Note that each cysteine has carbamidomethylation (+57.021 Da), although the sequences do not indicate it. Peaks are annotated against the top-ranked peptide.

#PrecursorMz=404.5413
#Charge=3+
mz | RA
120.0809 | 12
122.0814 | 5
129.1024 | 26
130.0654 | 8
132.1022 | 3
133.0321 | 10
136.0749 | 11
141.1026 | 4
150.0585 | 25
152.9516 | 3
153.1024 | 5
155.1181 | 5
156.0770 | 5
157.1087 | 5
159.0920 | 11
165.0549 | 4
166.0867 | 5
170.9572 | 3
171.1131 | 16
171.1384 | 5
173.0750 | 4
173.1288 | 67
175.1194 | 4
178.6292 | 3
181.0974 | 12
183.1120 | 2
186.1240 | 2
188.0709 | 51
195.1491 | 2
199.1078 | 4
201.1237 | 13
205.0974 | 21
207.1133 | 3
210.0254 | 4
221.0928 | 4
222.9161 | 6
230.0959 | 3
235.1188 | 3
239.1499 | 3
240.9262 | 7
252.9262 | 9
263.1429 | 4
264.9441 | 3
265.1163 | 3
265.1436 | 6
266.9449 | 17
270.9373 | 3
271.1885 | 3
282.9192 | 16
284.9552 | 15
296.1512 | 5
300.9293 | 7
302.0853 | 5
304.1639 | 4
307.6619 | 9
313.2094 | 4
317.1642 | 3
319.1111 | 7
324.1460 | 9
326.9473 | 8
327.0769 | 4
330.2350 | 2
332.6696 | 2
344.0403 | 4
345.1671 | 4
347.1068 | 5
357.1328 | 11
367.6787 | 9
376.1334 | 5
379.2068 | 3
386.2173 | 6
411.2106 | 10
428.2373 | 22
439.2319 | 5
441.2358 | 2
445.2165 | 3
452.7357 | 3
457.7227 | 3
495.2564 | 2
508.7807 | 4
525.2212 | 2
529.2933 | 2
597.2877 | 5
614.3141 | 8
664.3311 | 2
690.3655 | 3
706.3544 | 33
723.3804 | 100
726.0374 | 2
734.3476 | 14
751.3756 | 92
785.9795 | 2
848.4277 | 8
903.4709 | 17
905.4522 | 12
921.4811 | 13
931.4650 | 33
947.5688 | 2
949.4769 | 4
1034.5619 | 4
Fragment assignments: 150.0585 = y1; 157.1087 = b2(2+); 159.0920 = imm(W); 263.1429 = y2; 307.6619 = b4(2+); 313.2094 = b2; 367.6787 = b5-NH3(2+); 411.2106 = b3-NH3; 428.2373 = b3; 597.2877 = b4-NH3; 614.3141 = b4; 723.3804 = a5; 734.3476 = b5-NH3; 751.3756 = b5; 848.4277 = b6; 921.4811 = a7; 931.4650 = b7-H2O; 949.4769 = b7
Best match: RRDWHPTLM
Posterior probability: 99%
Modifications: none | Elemental formula: C53H82N18O13S | Calculated monoisotopic mass: 1210.6029 Da | Precursor mass error: -0.7 ppm | Backbone bonds with an ion: 7 of 8 | Peptide ends: one end was not made by the enzyme

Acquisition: Sample from Caenorhabditis elegans. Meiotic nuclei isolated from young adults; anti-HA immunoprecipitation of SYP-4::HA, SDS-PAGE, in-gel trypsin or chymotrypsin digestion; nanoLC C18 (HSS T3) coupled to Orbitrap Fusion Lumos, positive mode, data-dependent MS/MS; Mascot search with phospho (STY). Sample conditions: strain: syp-4::ha(ie29); gfp::cosa-1(meIs8); genotype: HA-tagged SYP-4, GFP-tagged COSA-1; material: meiotic nuclei from germline; time: young adult (48 hours after L1); medium: peptone-enriched nematode growth medium with E. coli OP50; treatment: bait: anti-HA antibody (SYP-4::HA); extract: anti-HA immunoprecipitation, in-gel digestion. The proteins underwent chymotrypsin digestion.